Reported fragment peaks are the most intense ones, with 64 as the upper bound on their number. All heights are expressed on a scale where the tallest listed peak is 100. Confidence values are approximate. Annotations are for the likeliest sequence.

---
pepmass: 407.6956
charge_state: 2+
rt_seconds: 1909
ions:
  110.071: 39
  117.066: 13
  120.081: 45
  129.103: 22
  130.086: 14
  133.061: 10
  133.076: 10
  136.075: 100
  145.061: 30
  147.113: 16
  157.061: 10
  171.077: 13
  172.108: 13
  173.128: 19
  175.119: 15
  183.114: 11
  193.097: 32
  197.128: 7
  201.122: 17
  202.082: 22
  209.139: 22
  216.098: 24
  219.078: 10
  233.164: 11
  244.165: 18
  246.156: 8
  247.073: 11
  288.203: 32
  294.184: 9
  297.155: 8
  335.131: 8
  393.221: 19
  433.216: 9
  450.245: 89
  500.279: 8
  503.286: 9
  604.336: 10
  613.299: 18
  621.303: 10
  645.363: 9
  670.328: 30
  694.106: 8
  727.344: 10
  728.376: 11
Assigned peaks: 117.066 a2, 120.081 imm. F, 136.075 imm. Y, 145.061 b2, 172.108 y1-17, 202.082 b3, 246.156 y2, 393.221 y3, 433.216 y4-17, 450.245 y4, 613.299 y5, 670.328 y6, 727.344 y7
Candidates, best first:
* SGGYGFGR[Methyl]	70%
Neutral mass: 813.377 Da

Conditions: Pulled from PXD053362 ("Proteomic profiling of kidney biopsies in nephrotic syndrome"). Sample species: Homo sapiens. Experimental condition: material: laser-microdissected kidney biopsy tissue (FFPE); clinical group: idiopathic nephrotic syndrome. Digestion protease: trypsin. Instrument: Orbitrap Exploris 480, HCD.